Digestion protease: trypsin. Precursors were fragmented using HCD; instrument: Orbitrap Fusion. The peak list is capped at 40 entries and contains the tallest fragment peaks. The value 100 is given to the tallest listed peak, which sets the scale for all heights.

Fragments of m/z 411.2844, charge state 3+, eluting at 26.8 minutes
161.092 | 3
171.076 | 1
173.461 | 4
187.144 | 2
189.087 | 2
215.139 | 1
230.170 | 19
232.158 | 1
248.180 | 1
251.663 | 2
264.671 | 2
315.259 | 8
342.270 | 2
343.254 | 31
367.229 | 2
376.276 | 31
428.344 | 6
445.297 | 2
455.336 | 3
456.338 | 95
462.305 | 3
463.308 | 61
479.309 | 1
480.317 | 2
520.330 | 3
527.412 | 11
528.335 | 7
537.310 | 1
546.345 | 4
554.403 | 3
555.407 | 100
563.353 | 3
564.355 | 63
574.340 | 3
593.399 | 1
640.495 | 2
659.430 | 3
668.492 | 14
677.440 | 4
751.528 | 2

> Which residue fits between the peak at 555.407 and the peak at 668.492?
The interval measures 113.085 and matches leucine or isoleucine (L/I), residue mass 113.084.

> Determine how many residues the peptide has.
7 residues long.

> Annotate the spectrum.
161.092  internal TS-CO
171.076  internal TS-H2O
187.144  internal IT-CO
189.087  internal TS
215.139  internal IT
230.170  tag ion
232.158  y(2)(2+)
315.259  a(1)
343.254  b(1)
376.276  y(1)
428.344  a(2)
445.297  y(6)(2+)
456.338  b(2)
463.308  y(2)
527.412  a(3)
546.345  y(3)-H2O
555.407  b(3)
564.355  y(3)
640.495  a(4)
659.430  y(4)-H2O
668.492  b(4)
677.440  y(4)
751.528  b(5)-H2O

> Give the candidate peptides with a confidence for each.
(+229.16)-ILVITSK(+229.16), probability 0.99

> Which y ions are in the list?
y1, y2, y3, y4 and y6.

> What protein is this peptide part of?
DnaJ homolog subfamily A member 4 (DNAJA4, Q8WW22), residues 285 to 291.

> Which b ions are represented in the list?
b1, b2, b3 and b4.

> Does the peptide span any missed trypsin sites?
No, none.